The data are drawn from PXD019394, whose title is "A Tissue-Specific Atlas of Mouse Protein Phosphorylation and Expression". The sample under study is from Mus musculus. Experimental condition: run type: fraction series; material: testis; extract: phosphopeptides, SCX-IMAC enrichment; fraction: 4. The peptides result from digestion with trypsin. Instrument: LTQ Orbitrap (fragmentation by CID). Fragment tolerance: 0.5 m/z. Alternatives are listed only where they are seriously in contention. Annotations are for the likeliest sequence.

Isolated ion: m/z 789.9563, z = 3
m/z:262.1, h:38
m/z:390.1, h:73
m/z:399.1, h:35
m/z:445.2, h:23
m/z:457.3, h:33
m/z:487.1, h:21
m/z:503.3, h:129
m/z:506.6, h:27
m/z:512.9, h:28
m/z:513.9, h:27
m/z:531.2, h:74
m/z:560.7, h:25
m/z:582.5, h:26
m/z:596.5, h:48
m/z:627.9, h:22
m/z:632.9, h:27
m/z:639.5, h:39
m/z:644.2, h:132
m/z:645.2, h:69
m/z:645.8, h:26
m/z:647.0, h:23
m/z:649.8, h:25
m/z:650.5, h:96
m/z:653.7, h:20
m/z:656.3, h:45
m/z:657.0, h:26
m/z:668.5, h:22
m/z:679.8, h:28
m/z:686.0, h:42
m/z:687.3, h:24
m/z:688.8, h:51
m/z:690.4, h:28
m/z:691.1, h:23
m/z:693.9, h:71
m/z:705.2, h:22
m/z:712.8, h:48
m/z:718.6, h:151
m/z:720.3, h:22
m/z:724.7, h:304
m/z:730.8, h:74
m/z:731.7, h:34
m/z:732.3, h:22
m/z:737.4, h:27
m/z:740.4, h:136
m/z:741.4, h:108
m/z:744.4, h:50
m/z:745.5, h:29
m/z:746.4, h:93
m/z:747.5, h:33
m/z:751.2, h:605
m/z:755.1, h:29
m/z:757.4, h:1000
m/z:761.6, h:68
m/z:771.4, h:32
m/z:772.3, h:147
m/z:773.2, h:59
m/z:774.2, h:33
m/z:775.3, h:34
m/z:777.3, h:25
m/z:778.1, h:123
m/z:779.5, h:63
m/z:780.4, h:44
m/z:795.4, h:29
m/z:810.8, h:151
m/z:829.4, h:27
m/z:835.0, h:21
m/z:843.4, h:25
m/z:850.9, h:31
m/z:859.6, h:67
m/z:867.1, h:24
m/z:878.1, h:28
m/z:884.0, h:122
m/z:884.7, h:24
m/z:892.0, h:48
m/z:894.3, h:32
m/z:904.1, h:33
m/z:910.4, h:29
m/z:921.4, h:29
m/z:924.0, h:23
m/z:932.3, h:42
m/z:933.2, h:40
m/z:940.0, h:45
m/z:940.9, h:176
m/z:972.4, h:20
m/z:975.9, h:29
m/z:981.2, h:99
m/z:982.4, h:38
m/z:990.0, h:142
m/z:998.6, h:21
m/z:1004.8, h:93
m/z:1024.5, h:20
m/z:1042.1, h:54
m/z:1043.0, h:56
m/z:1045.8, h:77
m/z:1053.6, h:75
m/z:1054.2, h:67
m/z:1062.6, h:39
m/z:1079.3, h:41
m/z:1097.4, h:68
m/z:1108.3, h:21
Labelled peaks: 262.1 y2, 457.3 b4, 503.3 y4, 650.5 y5, 688.8 b13-H3PO4^2+, 740.4 y14-H3PO4^2+, 746.4 b14-H3PO4^2+, 757.4 parent-H3PO4^3+, 779.5 y6, 810.8 b15-H3PO4^2+, 940.9 b17-H3PO4^2+, 990.0 b17^2+, 1004.8 b18-H3PO4^2+ or y17-NH3^2+
Candidate sequences:
- SRVNS[Phospho]S[Phospho]GES[Phospho]GGESDEFLQSR, 0.30
- S[Phospho]RVNS[Phospho]S[Phospho]GESGGESDEFLQSR, 0.15
- SRVNS[Phospho]SGES[Phospho]GGES[Phospho]DEFLQSR, 0.15
- SRVNSS[Phospho]GES[Phospho]GGES[Phospho]DEFLQSR, 0.10